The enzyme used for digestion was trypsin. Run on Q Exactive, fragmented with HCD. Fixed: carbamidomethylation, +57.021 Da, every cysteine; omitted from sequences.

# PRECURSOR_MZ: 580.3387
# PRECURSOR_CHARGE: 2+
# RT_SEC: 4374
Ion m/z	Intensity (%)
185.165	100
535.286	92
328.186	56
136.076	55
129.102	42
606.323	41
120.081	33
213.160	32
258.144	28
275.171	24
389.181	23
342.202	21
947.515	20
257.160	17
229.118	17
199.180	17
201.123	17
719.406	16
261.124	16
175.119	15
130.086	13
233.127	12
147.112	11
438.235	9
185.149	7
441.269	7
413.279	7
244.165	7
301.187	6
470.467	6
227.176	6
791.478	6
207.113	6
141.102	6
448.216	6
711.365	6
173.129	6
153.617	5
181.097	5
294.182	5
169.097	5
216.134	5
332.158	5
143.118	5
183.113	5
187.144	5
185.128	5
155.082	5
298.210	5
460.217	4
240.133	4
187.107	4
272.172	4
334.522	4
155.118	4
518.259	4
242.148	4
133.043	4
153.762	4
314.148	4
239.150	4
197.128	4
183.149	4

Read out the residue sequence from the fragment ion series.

With a charge of 2+, the precursor at m/z 580.3387 amounts to 1158.663 Da as a neutral molecule.

The y ladder begins at 19.018 (water plus a proton) and is read from the C-terminus:
y1 147.112: +128.094 = K
y2 275.171: +128.059 = Q
y3 438.235: +163.064 = Y
y4 535.286: +97.051 = P
y5 606.323: +71.037 = A
y6 719.406: +113.083 = L/I
y8 947.515: +228.109 = perhaps D + L/I, or E + V, or M + P (order unknown)
Difference between MH+ and the last y ion: 212.16 = perhaps L/I + V (order unknown)

From a start of one proton (1.007), the b ions read from the N-terminal end:
b2 213.160: +212.153 = perhaps L/I + V (order unknown)
b3 328.186: +115.026 = D
b4 441.269: +113.083 = L/I

Sequence with mass gaps: <gap 212.153>DLLAPYQK. Read L as L or I.

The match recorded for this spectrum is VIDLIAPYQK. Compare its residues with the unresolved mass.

212.153 = VI (calculated 212.152)
Its calculated mass is 1158.665 Da, and the precursor gives 1158.663.

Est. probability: 99%
Explained peaks: 129.102 is y1-H2O | 130.086 is y1-NH3 | 136.076 is Y immonium | 141.102 is internal AP-CO | 147.112 is y1 | 169.097 is internal AP | 185.128 is internal IA | 185.165 is a2 | 199.180 is internal LI-CO | 201.123 is internal ID-CO | 213.160 is b2 | 227.176 is internal LI | 229.118 is internal ID | 233.127 is internal PY-CO | 257.160 is y2-H2O | 258.144 is y2-NH3 | 261.124 is internal PY | 275.171 is y2 | 298.210 is internal LIA | 328.186 is b3 | 332.158 is internal APY | 342.202 is internal IDL | 389.181 is internal PYQ | 438.235 is y3 | 441.269 is b4 | 460.217 is internal APYQ | 518.259 is y4-NH3 | 535.286 is y4 | 606.323 is y5 | 719.406 is y6 | 947.515 is y8